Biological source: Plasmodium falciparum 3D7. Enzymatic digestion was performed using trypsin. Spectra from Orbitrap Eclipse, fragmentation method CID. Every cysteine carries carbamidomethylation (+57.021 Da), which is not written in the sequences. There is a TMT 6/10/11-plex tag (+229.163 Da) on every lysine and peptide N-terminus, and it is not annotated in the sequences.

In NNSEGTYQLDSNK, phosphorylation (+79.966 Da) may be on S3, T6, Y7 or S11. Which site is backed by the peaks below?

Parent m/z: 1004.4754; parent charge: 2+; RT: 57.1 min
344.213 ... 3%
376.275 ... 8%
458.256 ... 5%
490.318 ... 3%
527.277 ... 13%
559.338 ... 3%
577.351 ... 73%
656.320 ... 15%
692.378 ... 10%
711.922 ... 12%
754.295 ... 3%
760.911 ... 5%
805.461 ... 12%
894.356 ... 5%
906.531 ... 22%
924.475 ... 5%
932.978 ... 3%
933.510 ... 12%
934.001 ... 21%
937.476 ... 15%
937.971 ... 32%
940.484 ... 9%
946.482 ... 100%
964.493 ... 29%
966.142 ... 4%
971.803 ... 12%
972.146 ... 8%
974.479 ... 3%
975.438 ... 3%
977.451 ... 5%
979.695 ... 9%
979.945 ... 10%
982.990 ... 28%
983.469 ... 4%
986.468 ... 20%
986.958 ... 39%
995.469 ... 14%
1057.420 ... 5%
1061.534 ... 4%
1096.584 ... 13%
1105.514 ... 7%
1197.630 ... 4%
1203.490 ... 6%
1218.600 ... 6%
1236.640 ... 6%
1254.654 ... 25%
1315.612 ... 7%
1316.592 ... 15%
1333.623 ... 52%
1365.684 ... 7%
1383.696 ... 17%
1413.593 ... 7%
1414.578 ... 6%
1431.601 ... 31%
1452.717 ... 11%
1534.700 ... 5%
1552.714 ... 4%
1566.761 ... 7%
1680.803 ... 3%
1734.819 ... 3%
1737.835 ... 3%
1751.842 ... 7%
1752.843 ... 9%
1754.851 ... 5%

The site is S3: NNS[Phospho]EGTYQLDSNK. When tested against y8 at 1197.630, y9 at 1254.654 and y10 at 1383.696, the placement at S3 holds and the placement at T6 does not. Fits S3, not Y7: y7 at 1096.584, y9 at 1254.654 and y10 at 1383.696. The site that agrees with y3 at 577.351, y9 at 1254.654 and b10 at 1431.601 is S3 and not S11.

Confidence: 0.99
Interpreted peaks:
376.275: y1
490.318: y2
577.351: y3
692.378: y4
805.461: y5
1096.584: y7
1197.630: y8
1254.654: y9
1383.696: y10
344.213: b1
458.256: b2
754.295: b4
1203.490: b8
1431.601: b10
559.338: y3-H2O
1236.640: y9-H2O
1365.684: y10-H2O
1452.717: y11-H3PO4
1566.761: y12-H3PO4
527.277: b3-H3PO4
656.320: b4-H3PO4
894.356: b6-H2O
977.451: b7-H3PO4
1057.420: b7-H2O
1105.514: b8-H3PO4
1218.600: b9-H3PO4
1333.623: b10-H3PO4
1413.593: b10-H2O
1414.578: b10-NH3
1534.700: b12-H3PO4
995.469: precursor-H2O(2+)